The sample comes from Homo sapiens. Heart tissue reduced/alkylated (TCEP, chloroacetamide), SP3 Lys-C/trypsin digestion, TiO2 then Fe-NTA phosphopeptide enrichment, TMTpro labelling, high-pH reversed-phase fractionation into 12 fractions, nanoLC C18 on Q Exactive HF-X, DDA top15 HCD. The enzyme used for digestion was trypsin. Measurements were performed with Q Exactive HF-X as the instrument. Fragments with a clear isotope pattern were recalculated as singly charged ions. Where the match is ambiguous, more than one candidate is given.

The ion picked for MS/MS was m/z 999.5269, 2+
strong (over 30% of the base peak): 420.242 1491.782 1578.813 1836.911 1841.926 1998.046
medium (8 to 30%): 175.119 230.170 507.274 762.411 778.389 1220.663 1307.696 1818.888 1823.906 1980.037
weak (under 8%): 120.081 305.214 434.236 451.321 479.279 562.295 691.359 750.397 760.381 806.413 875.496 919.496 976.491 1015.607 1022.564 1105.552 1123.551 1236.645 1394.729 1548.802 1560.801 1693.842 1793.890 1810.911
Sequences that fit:
1) (+304.21)-DSPSSPTFISIQSATR (99%)
Formula: C80[13C]7H141N21[15N]2O30 | Mass error: +0.1 ppm | Bonds covered: 11 of 15 | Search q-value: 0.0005 | From protein: Xin actin-binding repeat-containing protein 1 (XIRP1, Q702N8) | Organism: Homo sapiens | Observed mass: 1997.039 Da
Matched peaks: 175.119 -> y1, 434.236 -> y4, 562.295 -> y5, 762.411 -> y7, 875.496 -> y8, 1022.564 -> y9, 1220.663 -> y11, 1307.696 -> y12, 1394.729 -> y13, 1491.782 -> y14, 1578.813 -> y15, 420.242 -> b1, 507.274 -> b2, 691.359 -> b4, 778.389 -> b5, 976.491 -> b7, 1123.551 -> b8, 1236.645 -> b9, 1560.801 -> y15-H2O, 760.381 -> b5-H2O, 1105.552 -> b8-H2O, 479.279 -> a2, 750.397 -> a5, 1998.046 -> precursor, 120.081 -> immonium F, 305.214 -> whole tag